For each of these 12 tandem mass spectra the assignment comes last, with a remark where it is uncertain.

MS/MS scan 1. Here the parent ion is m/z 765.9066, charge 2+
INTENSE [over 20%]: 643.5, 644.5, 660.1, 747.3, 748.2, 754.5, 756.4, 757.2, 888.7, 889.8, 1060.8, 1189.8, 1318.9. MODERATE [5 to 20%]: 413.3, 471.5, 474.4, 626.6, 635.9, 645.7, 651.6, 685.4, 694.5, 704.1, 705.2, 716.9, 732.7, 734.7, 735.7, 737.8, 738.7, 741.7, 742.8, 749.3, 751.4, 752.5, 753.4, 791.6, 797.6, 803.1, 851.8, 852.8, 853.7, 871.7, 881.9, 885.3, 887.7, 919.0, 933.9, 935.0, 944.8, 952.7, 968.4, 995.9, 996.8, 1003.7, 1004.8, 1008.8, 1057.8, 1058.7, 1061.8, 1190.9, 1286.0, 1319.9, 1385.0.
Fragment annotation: y8+ 888.7, y10+ 1060.8, y12++ 660.1, b6+ 643.5, y8+ isotope 889.8, y12+ 1318.9, y11+ 1189.8, parent-H2O++ 757.2, y6+ 644.5, y9+ 1003.7, b10+ 1057.8, y10+ isotope 1061.8, y4+ 474.4, b13+ 1385.0, y11+ isotope 1190.9, y12+ isotope 1319.9, b8+ 887.7, b10+ isotope 1058.7, y6+ isotope 645.7, y9+ isotope 1004.8, y7+ 791.6, b4+ 471.5, y6-H2O+ 626.6, y8-NH3+ 871.7
Leading candidate: VLEEGDPFGLDIVK
Confidence: 99%
Other contenders: n/a
Formula: C70H111N15O23; Monoisotopic mass: 1529.7977 Da; Explained intensity: 51%

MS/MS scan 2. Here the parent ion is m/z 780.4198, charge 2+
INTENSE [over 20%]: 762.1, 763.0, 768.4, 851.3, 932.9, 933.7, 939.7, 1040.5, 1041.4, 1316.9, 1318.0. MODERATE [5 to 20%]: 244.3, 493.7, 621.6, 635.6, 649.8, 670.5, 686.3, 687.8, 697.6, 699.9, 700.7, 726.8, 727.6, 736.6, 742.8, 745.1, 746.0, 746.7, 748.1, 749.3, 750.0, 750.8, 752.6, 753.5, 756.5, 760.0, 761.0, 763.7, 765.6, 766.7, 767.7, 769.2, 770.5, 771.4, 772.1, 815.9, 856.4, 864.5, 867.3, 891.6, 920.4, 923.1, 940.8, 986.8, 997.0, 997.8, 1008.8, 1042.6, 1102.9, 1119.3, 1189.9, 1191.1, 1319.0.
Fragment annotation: b12+ 1316.9, y9+ 939.7, b12+ isotope 1318.0, y11+ 1189.9, y2+ 244.3, b5+ 621.6, y10+ 1102.9, b6-H2O+ 700.7, y9+ isotope 940.8, y7-H2O+ 727.6, y11+ isotope 1191.1
Leading candidate: KLESYPPVSSLDPK
Confidence: 90%
Other contenders: n/a
Formula: C71H114N16O23; Monoisotopic mass: 1558.8243 Da; Explained intensity: 25%

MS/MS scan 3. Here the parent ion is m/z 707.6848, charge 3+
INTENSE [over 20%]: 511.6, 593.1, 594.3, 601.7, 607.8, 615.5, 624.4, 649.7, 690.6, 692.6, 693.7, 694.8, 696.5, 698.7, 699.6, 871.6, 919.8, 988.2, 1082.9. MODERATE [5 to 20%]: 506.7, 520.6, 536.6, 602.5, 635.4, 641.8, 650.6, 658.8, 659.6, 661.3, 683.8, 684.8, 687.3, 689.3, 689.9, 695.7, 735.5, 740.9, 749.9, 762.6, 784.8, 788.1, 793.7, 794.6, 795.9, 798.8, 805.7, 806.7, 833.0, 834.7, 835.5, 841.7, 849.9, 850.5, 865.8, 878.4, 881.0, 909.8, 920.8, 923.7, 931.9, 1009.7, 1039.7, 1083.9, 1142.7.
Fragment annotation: y6+ 692.6, y6+ isotope 693.7, y8+ 919.8, b11-H2O++ 593.1, b6+ 624.4, y9+ 1082.9, b18++ 988.2, y10++ 615.5, y8+ isotope 920.8, y7+ 805.7, y4+ 536.6, y9+ isotope 1083.9, y13++ 749.9, b15++ 793.7, b10++ 520.6, b8+ 835.5, b17++ 931.9
Leading candidate: AADHNDPNGFYNLGVIYLK
Confidence: 99%
Other contenders: n/a
Formula: C97H141N25O29; Monoisotopic mass: 2120.0327 Da; Explained intensity: 34%

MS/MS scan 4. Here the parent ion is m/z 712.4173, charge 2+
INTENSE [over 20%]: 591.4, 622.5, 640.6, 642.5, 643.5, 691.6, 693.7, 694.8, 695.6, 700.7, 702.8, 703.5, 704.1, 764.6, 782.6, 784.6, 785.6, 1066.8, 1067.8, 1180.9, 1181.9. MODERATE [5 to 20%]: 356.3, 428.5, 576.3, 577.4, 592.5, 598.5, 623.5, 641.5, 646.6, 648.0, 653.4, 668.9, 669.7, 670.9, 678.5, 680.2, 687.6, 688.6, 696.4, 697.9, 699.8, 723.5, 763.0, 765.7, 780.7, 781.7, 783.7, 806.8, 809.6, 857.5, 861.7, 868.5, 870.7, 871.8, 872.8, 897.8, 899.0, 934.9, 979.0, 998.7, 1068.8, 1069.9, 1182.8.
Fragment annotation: y8+ 784.6, y6+ 642.5, parent-H2O++ 703.5, b9+ 782.6, b7+ 640.6, y8+ isotope 785.6, b7-H2O+ 622.5, b9-H2O+ 764.6, y6+ isotope 643.5, y10+ 998.7, b9+ isotope 783.7, b7+ isotope 641.5, b7-H2O+ isotope 623.5, b9-H2O+ isotope 765.7, y9+ 897.8, b10-H2O+ 861.7
Leading candidate: AALVATLAAPVAEAR
Confidence: 99%
Other contenders: n/a
Formula: C63H110N18O19; Monoisotopic mass: 1422.8195 Da; Explained intensity: 35%

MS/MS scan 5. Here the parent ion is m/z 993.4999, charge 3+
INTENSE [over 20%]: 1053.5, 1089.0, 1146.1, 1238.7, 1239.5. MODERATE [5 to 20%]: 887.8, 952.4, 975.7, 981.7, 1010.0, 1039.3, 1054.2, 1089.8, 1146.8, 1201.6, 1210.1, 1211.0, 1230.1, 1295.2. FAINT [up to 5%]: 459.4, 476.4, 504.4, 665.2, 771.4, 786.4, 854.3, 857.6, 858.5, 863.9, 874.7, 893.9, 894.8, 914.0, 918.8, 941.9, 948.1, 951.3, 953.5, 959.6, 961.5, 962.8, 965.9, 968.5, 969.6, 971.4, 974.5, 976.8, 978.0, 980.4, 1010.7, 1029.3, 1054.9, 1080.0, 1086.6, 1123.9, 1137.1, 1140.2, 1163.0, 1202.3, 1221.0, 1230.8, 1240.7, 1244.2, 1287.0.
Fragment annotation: y20++ or b22-H2O++ 1146.1, y19++ 1089.0, y18++ 1053.5, y22-NH3++ 1230.1, y21++ 1210.1, y16++ 952.4, b5+ 504.4, b10+ 961.5
Leading candidate: FGDAIGQNASDNFTVISIDEITLERPR
Confidence: 90%
Other contenders: n/a
Formula: C129H204N36O45; Monoisotopic mass: 2977.4781 Da; Explained intensity: 26%

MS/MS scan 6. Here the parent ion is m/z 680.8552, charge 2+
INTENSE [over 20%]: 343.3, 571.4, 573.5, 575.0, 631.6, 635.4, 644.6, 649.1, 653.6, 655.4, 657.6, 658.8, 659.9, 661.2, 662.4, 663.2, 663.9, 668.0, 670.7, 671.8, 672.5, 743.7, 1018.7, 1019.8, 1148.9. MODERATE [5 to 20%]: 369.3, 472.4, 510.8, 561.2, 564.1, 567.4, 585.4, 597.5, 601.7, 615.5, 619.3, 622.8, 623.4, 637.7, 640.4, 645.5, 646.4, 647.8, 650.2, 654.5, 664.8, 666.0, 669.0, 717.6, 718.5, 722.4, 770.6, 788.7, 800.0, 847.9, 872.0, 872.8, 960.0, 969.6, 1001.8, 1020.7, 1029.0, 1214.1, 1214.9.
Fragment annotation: parent-H2O++ 671.8, y6+ 644.6, y10++ 575.0, y5+ 573.5, y11++ 631.6, y9+ 1019.8, b9+ 1018.7, y7+ 743.7, y4+ or b4-NH3+ 472.4, y6+ isotope 645.5, b7+ 788.7, b6+ 717.6, b11+ 1214.9, y8+ 872.8, y9-H2O+ 1001.8, b7-H2O+ 770.6, y9+ isotope 1020.7
Leading candidate: VLEM(+15.99)EVATEPVK
Confidence: 99%
Other contenders: n/a
Formula: C59H101N13O21S; Monoisotopic mass: 1359.6956 Da; Explained intensity: 31%

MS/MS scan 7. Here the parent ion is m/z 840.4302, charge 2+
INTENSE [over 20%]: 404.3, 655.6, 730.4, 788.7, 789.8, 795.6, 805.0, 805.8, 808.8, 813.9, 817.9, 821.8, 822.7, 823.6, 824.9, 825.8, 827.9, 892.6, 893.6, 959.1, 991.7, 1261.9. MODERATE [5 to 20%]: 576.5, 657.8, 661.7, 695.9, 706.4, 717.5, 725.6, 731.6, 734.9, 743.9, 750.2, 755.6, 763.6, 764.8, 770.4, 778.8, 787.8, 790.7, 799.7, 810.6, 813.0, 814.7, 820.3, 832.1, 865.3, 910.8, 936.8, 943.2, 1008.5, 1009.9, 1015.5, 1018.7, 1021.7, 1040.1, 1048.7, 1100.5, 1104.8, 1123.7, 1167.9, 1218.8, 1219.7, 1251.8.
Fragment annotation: y10+ 892.6, b7+ 788.7, y10+ isotope 893.6, y11+ 991.7, b7+ isotope 789.8, b12+ 1261.9, y9+ 763.6, y12+ 1104.8, y13+ 1251.8, b5+ 576.5, y8+ 706.4, a6+ 661.7
Leading candidate: VSEIFIVEGESAGGSAK
Confidence: 90%
Other contenders: n/a
Formula: C73H118N18O27; Monoisotopic mass: 1678.8414 Da; Explained intensity: 21%

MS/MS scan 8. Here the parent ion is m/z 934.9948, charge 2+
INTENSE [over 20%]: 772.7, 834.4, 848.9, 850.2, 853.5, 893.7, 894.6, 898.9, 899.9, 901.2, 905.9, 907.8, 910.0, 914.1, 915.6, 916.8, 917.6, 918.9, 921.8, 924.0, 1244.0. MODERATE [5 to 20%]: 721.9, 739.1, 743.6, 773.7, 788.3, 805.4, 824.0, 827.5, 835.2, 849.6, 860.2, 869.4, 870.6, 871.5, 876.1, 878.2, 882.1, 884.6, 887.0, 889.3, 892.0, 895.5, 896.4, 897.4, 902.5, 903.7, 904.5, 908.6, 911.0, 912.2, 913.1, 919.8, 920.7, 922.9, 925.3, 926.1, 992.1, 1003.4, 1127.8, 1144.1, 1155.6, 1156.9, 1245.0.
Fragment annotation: parent-H2O++ 926.1, y8+ 788.3
Leading candidate: FLLDHPGGDEVIIASTGK
Confidence: 60%
Other contenders: VTKTPGEYSAAFVEQLK at M+1 [5%]

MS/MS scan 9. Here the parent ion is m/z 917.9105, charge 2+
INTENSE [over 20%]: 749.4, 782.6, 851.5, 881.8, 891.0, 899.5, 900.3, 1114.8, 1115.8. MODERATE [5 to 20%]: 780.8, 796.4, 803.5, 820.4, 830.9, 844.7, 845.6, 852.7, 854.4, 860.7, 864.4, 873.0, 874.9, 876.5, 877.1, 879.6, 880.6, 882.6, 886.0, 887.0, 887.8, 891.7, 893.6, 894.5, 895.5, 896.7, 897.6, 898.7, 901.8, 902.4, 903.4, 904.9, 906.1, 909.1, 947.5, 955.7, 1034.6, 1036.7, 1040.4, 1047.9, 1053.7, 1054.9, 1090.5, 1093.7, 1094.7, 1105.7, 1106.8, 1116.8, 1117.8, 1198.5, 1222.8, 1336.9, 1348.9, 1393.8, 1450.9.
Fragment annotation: y17++ 782.6, y7+ 749.4, y8+ 880.6, y11+ 1093.7, parent-H2O++ 909.1, y16+ 1450.9, y10+ 1036.7, y15+ 1393.8, y14+ 1336.9, b12+ 955.7, y12+ 1222.8, y11+ isotope 1094.7
Leading candidate: AAELGGGGEGGVMSDEEAAK
Confidence: 99%
Other contenders: n/a
Formula: C73H119N21O32S; Monoisotopic mass: 1833.8051 Da; Explained intensity: 20%

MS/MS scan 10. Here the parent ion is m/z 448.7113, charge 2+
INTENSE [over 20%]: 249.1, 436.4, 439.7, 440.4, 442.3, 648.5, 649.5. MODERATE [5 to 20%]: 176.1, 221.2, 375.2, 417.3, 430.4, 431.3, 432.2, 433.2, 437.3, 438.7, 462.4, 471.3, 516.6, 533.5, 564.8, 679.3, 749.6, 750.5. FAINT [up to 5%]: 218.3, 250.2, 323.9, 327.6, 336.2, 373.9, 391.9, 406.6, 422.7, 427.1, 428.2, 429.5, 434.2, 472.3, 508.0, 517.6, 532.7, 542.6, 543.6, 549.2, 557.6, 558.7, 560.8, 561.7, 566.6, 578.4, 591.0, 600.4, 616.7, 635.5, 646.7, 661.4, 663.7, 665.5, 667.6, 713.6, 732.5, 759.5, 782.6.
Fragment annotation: y5+ 648.5, parent-H2O++ 439.7, y5+ isotope 649.5, b2+ 249.1, a2+ 221.2, y6+ 749.6, y4+ 462.4, b3-H2O+ 417.3, b5+ 679.3, y2+ 218.3, b5-H2O+ 661.4
Leading candidate: FTWDEAK
Confidence: 95%
Other contenders: n/a
Formula: C42H57N9O13; Monoisotopic mass: 895.4076 Da; Explained intensity: 48%

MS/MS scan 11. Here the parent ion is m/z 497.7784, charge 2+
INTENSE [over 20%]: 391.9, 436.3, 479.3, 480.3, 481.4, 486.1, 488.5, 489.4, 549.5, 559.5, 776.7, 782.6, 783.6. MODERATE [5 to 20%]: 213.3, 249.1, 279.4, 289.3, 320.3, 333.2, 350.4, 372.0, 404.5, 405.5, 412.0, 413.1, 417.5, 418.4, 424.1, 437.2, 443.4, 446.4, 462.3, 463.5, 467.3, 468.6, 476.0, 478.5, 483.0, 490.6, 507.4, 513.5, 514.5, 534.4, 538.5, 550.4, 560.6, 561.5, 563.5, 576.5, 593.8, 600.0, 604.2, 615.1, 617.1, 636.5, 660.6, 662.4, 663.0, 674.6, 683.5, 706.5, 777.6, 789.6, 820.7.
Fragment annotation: y6+ 776.7, y4+ 549.5, parent-H2O++ 488.5, y3+ 436.3, b5+ 559.5, b4+ 446.4, y4+ isotope 550.4, b7+ 820.7, y5+ 662.4, y3-H2O+ or a4+ 418.4, y2+ 289.3, b3+ 333.2, y6+ isotope 777.6, y3+ isotope 437.2, b6+ 706.5, b5+ isotope 560.6
Leading candidate: FANLLFNR
Confidence: 99%
Other contenders: n/a
Formula: C47H71N13O11; Monoisotopic mass: 993.5396 Da; Explained intensity: 31%

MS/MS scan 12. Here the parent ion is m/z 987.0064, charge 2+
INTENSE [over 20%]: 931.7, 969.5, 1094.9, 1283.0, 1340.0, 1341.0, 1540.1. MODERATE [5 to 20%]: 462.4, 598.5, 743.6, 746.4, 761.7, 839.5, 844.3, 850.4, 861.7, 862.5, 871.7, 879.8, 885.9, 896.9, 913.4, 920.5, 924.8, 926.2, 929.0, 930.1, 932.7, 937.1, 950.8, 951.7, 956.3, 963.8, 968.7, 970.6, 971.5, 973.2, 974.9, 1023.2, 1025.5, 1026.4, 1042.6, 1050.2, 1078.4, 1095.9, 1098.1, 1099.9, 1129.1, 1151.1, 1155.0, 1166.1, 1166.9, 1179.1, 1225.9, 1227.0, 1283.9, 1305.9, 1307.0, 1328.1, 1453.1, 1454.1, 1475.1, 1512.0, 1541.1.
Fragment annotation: y13+ 1340.0, y9+ 931.7, y10+ 1094.9, y12+ 1283.0, y13+ isotope 1341.0, y15+ 1540.1, y9+ isotope 932.7, y10+ isotope 1095.9, y14+ 1453.1, y7+ 761.7, y12+ isotope 1283.9, b10-NH3+ 1025.5, y11+ 1225.9, b9-NH3+ 862.5, y15+ isotope 1541.1, b10+ 1042.6, y16++ 844.3, b10-NH3+ isotope 1026.4, b9+ 879.8, y17-H2O++ 885.9, y7-H2O+ 743.6, y11+ isotope 1227.0, b13+ 1328.1, y14+ isotope 1454.1, b11+ 1099.9, b15+ 1512.0, y4+ 462.4, b9-H2O+ 861.7
Leading candidate: ANTFSIGGMYGLDALTTIK
Confidence: 99%
Other contenders: n/a
Formula: C88H141N21O28S; Monoisotopic mass: 1971.9976 Da; Explained intensity: 62%

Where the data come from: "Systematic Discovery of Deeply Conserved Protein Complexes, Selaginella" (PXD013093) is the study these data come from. Species: Selaginella moellendorffii. Proteolysis: trypsin. Run on Orbitrap Fusion Lumos. Fragment m/z values are accurate only to about 0.5.